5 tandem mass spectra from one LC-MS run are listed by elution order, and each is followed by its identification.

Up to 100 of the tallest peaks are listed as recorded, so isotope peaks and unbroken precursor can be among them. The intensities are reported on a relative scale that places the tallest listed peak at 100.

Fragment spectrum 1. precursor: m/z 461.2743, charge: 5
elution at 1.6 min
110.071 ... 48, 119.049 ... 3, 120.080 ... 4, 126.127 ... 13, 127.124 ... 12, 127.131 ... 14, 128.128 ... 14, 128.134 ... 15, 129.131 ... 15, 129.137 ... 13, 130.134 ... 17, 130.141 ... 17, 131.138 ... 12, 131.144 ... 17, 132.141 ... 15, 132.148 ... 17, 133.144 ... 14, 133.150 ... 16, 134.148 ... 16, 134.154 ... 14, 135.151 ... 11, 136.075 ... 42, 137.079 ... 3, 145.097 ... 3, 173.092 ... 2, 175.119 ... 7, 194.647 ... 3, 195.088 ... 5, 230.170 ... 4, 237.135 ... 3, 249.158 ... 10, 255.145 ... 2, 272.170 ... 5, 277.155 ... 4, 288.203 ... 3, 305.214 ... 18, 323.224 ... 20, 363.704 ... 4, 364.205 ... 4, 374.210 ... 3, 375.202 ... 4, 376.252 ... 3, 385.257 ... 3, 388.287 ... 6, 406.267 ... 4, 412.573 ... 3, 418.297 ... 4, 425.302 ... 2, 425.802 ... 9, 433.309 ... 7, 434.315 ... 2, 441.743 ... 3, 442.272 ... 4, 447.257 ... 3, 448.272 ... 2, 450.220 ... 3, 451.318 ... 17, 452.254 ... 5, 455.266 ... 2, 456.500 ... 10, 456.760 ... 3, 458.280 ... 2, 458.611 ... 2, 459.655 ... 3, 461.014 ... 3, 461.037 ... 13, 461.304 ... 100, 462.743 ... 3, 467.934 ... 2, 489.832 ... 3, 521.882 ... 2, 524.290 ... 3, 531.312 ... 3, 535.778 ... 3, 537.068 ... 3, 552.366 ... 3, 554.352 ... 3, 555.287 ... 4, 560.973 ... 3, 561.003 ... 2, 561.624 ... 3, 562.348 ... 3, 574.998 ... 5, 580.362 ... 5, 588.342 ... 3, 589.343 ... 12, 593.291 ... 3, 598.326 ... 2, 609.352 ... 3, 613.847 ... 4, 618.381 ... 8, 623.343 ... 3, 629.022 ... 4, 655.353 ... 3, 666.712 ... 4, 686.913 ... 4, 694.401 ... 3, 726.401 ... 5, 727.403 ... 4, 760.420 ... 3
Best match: (tmtpro)-LK(tmtpro)QEQHVHNEK(tmtpro)
Match confidence: secure
Elemental formula: C83[13C]21H171N23[15N]6O28 | Intensity explained: 52% | Organism: Homo sapiens | Order not shown by the fragments: V7-H8
Annotation: 110.071 = imm H, 126.127 = reporter, 127.124 = reporter, 127.131 = reporter, 128.128 = reporter, 128.134 = reporter, 129.131 = reporter, 129.137 = reporter, 130.134 = reporter, 130.141 = reporter, 131.138 = reporter, 131.144 = reporter, 132.141 = reporter, 132.148 = reporter, 133.144 = reporter, 133.150 = reporter, 134.148 = reporter, 134.154 = reporter, 135.151 = reporter, 305.214 = intact tag, 418.297 = b1, 425.802 = b2^2+, 433.309 = y1-18, 434.315 = y1-18 iso1, 451.318 = y1, 456.760 = y5-18^2+, 458.280 = b6^3+, 458.611 = b6^3+ iso1, 489.832 = b3^2+, 554.352 = b4^2+, 562.348 = y2-18, 574.998 = b9^3+, 580.362 = y2, 598.326 = y7^2+, 618.381 = b5^2+, 629.022 = y10^3+, 686.913 = b6^2+, 694.401 = y3

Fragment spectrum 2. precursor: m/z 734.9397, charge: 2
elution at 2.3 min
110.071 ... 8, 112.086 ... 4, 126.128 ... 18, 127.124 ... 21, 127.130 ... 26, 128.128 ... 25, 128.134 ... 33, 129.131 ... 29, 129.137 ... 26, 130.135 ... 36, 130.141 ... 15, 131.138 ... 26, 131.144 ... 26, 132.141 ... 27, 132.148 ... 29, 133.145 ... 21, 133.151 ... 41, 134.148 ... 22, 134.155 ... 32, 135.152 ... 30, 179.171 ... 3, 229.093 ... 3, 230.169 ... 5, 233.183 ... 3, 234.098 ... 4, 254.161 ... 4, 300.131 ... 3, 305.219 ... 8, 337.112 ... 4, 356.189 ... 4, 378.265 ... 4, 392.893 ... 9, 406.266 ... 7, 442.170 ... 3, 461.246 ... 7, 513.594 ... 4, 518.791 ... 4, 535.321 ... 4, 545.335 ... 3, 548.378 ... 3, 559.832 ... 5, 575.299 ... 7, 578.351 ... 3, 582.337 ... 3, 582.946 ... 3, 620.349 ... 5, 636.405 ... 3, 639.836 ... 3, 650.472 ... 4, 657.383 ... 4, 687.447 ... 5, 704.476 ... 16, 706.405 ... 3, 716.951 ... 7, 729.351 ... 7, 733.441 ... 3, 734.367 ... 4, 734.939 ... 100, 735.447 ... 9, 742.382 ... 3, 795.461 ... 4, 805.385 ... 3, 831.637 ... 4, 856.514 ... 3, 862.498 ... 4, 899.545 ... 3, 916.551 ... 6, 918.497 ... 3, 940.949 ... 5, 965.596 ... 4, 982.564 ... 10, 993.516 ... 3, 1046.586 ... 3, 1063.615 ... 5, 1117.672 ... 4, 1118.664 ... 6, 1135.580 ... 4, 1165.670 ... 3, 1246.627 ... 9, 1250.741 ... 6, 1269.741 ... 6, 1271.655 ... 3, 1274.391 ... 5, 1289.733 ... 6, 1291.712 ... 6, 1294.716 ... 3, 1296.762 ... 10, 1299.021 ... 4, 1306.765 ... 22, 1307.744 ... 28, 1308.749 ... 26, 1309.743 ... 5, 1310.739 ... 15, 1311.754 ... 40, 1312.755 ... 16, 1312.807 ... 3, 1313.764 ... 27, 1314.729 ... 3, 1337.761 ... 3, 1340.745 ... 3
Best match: (tmtpro)-TFPDRPK(tmtpro)
Match confidence: probable
Elemental formula: C55[13C]14H111N13[15N]4O17 | Intensity explained: 49% | Organism: Homo sapiens | Order not shown by the fragments: P3-D4, P6-K7
Annotation: 112.086 = imm R-17, 126.128 = reporter, 127.124 = reporter, 127.130 = reporter, 128.128 = reporter, 128.134 = reporter, 129.131 = reporter, 129.137 = reporter, 130.135 = reporter, 130.141 = reporter, 131.138 = reporter, 131.144 = reporter, 132.141 = reporter, 132.148 = reporter, 133.145 = reporter, 133.151 = reporter, 134.148 = reporter, 134.155 = reporter, 135.152 = reporter, 378.265 = a1, 406.266 = b1, 535.321 = b2-18, 548.378 = y2, 687.447 = y3-17, 704.476 = y3, 899.545 = y5-17, 916.551 = y5, 1046.586 = y6-17, 1063.615 = y6

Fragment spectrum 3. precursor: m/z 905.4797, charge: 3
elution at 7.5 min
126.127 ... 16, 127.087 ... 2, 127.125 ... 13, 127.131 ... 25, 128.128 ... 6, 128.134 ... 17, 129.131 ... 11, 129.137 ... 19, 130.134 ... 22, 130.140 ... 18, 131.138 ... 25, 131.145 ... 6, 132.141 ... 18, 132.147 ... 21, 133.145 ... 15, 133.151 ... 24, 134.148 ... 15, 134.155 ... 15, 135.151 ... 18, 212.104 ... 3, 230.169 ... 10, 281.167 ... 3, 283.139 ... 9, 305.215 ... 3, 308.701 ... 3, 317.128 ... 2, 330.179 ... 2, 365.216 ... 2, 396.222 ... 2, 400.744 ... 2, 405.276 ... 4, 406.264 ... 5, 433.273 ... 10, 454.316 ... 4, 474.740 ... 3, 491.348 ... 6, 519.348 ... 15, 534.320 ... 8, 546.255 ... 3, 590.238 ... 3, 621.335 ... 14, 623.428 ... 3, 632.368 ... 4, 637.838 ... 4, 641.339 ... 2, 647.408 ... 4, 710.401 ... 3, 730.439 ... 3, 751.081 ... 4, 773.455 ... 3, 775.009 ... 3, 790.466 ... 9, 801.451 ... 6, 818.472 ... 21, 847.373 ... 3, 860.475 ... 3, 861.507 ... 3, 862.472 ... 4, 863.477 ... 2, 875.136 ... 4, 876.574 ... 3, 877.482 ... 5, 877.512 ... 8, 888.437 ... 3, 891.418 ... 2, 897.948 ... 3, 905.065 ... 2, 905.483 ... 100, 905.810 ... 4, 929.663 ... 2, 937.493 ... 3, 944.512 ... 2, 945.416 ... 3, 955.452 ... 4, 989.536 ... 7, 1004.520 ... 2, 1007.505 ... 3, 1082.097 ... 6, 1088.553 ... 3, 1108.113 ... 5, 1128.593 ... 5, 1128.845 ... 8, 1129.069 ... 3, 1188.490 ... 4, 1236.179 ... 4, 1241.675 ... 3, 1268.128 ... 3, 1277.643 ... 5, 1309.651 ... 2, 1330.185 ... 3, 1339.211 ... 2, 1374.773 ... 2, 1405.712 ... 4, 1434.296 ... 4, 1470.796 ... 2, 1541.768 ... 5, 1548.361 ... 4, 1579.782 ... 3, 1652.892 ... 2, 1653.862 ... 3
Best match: (tmtpro)-TLPNAIC(cam)VGAGDK(tmtpro)PMNEYR
Match confidence: probable
Elemental formula: C105[13C]14H194N28[15N]4O35S2 | Intensity explained: 61% | Organism: Homo sapiens | Order not shown by the fragments: P3-N4, A5-V8, G9-D12, K13-R19
Annotation: 126.127 = reporter, 127.125 = reporter, 127.131 = reporter, 128.128 = reporter, 128.134 = reporter, 129.131 = reporter, 129.137 = reporter, 130.134 = reporter, 130.140 = reporter, 131.138 = reporter, 131.145 = reporter, 132.141 = reporter, 132.147 = reporter, 133.145 = reporter, 133.151 = reporter, 134.148 = reporter, 134.155 = reporter, 135.151 = reporter, 305.215 = intact tag, 406.264 = b1, 491.348 = a2, 519.348 = b2, 621.335 = y7^2+, 730.439 = b4, 905.483 = precursor^3+, 905.810 = precursor^3+ iso1, 1241.675 = y7, 1541.768 = y11

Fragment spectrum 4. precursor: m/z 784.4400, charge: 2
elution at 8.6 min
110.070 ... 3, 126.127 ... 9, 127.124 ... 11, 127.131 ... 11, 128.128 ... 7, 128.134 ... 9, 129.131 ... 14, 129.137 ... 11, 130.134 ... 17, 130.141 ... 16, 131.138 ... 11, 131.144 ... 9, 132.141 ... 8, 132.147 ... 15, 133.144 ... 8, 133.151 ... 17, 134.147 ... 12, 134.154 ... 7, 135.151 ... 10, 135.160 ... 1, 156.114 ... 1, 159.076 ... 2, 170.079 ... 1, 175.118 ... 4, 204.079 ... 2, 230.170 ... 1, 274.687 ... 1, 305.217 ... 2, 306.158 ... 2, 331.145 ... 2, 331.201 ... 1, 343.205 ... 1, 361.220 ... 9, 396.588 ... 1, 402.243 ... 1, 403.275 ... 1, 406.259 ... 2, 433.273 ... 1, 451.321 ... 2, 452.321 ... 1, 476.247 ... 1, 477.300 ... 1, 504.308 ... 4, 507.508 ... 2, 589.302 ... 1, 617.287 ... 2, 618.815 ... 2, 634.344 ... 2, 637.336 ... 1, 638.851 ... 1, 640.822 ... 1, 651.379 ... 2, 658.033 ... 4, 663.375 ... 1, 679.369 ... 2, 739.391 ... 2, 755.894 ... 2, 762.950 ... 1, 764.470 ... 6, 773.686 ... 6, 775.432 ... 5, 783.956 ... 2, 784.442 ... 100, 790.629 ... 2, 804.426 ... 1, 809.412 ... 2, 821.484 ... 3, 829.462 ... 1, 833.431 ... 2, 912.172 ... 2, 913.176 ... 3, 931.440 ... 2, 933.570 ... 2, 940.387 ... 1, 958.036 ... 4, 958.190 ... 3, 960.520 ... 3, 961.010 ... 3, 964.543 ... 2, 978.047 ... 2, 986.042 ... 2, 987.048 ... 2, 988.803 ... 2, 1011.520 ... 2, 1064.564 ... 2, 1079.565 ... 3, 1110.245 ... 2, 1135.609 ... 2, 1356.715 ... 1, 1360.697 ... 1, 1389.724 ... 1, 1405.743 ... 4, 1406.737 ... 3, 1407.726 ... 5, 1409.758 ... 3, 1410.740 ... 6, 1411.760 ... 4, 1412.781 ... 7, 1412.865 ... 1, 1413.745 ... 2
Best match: (tmtpro)-GAAFLGLGTDSVR
Match confidence: secure
Elemental formula: C63[13C]7H115N17[15N]2O21 | Intensity explained: 71% | Organism: Homo sapiens | Order not shown by the fragments: G1-A2, L7-T9, S11-V12
Annotation: 126.127 = reporter, 127.124 = reporter, 127.131 = reporter, 128.128 = reporter, 128.134 = reporter, 129.131 = reporter, 129.137 = reporter, 130.134 = reporter, 130.141 = reporter, 131.138 = reporter, 131.144 = reporter, 132.141 = reporter, 132.147 = reporter, 133.144 = reporter, 133.151 = reporter, 134.147 = reporter, 134.154 = reporter, 135.151 = reporter, 135.160 = reporter, 175.118 = y1, 305.217 = intact tag, 343.205 = y3-18, 361.220 = y3, 433.273 = b2, 476.247 = y4, 504.308 = b3, 617.287 = y6-17, 651.379 = b4, 764.470 = b5, 775.432 = precursor-18^2+, 784.442 = precursor^2+, 804.426 = y8, 821.484 = b6, 1064.564 = y10, 1135.609 = y11

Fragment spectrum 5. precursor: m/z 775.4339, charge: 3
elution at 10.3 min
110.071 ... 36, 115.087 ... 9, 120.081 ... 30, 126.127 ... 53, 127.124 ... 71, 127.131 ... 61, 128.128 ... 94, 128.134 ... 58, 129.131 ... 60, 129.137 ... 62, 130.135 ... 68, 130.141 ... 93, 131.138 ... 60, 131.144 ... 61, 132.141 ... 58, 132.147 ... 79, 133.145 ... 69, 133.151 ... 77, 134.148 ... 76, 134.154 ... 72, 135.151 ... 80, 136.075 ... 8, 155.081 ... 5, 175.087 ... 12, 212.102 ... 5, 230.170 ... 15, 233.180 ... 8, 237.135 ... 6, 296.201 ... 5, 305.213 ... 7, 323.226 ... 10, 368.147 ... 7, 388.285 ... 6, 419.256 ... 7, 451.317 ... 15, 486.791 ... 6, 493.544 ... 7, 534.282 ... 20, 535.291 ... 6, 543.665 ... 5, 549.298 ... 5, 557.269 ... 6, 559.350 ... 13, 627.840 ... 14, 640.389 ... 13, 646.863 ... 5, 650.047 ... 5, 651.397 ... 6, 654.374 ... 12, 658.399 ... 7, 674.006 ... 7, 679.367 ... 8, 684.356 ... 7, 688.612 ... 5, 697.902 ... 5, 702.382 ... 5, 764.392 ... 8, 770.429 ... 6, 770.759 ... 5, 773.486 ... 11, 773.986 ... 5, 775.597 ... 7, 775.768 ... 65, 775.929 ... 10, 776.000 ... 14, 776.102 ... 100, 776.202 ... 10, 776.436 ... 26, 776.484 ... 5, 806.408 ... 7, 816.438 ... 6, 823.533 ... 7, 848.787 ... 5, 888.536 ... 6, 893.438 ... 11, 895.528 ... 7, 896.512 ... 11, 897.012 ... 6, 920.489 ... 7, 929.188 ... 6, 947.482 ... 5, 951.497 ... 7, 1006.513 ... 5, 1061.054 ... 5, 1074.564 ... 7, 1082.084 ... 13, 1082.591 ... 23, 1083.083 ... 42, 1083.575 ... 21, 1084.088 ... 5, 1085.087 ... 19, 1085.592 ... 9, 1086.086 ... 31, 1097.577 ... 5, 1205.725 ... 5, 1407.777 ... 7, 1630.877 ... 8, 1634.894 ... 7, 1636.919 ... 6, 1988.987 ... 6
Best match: (tmtpro)-NDMVELLGPRPFAEK(tmtpro)
Match confidence: secure
Elemental formula: C92[13C]14H172N22[15N]4O29S | Intensity explained: 62% | Organism: Homo sapiens | Order not shown by the fragments: M3-V4, L7-R10, P11-F12, A13-E14
Annotation: 120.081 = imm F, 126.127 = reporter, 127.124 = reporter, 127.131 = reporter, 128.128 = reporter, 128.134 = reporter, 129.131 = reporter, 129.137 = reporter, 130.135 = reporter, 130.141 = reporter, 131.138 = reporter, 131.144 = reporter, 132.141 = reporter, 132.147 = reporter, 133.145 = reporter, 133.151 = reporter, 134.148 = reporter, 134.154 = reporter, 135.151 = reporter, 305.213 = intact tag, 419.256 = b1, 451.317 = y1, 534.282 = b2, 651.397 = y3, 764.392 = b4, 893.438 = b5, 895.528 = y5, 1006.513 = b6

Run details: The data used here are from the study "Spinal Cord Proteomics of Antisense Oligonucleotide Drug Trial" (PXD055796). The sample is from Homo sapiens. Recorded for this sample: run type: fraction series; material: spinal cord tissue; extract: high-pH reversed-phase peptide fraction; fraction: 05. Proteins were digested with trypsin. MS/MS on Orbitrap Astral, fragmentation by HCD.